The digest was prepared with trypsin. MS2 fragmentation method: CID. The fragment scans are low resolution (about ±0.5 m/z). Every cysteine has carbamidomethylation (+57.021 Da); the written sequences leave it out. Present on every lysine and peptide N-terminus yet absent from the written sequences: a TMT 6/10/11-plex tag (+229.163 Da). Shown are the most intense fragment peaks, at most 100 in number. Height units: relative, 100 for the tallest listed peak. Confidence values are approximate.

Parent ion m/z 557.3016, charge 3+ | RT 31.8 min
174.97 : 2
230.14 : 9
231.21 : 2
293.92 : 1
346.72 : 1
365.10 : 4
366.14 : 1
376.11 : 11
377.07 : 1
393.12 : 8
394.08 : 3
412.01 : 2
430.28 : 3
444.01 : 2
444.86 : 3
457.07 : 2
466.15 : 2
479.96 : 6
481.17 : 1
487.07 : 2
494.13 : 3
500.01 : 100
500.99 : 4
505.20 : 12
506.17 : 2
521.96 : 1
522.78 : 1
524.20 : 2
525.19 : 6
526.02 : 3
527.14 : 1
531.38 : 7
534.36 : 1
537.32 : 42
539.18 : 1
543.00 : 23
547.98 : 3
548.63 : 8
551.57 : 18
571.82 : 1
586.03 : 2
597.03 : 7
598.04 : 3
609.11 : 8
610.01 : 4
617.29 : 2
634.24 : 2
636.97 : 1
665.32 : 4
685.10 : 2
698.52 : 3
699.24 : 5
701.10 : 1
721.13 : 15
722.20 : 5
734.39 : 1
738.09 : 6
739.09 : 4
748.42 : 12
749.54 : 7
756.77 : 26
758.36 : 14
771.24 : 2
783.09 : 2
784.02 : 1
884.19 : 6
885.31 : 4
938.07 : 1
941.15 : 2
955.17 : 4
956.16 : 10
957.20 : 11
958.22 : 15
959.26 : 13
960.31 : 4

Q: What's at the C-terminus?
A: Arginine (R).

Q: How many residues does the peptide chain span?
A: Residues: 9.

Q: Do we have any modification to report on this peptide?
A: Nope.

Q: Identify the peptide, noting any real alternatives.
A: KYHADCYVR, probability 0.95

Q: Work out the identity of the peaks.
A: b5^2 537.32, precursor-18^3 551.57, b8^2 748.42, b2^2 376.11, b4^2 479.96, y1 174.97

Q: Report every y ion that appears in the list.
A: y1.